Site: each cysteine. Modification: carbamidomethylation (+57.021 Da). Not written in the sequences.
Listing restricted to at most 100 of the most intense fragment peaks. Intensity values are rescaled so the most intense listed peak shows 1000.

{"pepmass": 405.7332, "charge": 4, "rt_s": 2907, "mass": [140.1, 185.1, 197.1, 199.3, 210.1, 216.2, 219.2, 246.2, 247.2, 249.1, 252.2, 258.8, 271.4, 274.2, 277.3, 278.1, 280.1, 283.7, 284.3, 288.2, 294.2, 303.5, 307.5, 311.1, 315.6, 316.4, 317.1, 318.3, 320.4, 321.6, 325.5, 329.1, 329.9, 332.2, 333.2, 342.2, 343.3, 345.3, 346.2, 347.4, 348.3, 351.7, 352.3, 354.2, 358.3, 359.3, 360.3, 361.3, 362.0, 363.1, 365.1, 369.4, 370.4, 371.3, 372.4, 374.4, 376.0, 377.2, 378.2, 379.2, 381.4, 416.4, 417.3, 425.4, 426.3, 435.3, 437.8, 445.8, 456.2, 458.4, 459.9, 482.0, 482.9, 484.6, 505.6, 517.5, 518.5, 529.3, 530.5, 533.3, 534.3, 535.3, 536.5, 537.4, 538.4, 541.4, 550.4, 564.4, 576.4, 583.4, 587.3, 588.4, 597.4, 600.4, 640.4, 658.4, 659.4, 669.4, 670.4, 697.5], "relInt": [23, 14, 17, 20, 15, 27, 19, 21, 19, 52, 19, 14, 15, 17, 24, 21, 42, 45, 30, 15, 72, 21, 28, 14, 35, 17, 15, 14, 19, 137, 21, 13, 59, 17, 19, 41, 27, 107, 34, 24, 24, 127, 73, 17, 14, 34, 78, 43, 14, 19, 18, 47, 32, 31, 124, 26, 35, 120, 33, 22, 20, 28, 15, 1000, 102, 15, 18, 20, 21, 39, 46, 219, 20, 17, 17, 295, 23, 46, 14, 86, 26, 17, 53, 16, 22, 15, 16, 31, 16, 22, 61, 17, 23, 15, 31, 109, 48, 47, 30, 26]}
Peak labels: 351.7 = y(6)++, 425.4 = y(7)++, 482.0 = y(8)++, 321.6 = y(8)+++, 517.5 = y(9)++, 216.2 = b(2), 345.3 = b(3), 458.4 = b(4), 587.3 = b(5), 658.4 = b(6), 377.2 = b(7)-H2O++, 588.4 = b(5) 13C
Possible identities:
1) SKELEALFAQSLKR	99%
Modified residues: none
Elemental formula: C72H122N20O22
Order not shown by the fragments: S1-K2, A9-R14

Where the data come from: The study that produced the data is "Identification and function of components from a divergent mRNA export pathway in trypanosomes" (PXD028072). Taxon: Trypanosoma cruzi Dm28c. Recorded for this sample: strain: Dm28c; treatment: pull-down bait TcSub2. Proteolysis was carried out with trypsin. The peptides were measured on LTQ Orbitrap XL ETD. Expect fragment mass errors of up to 0.5 m/z.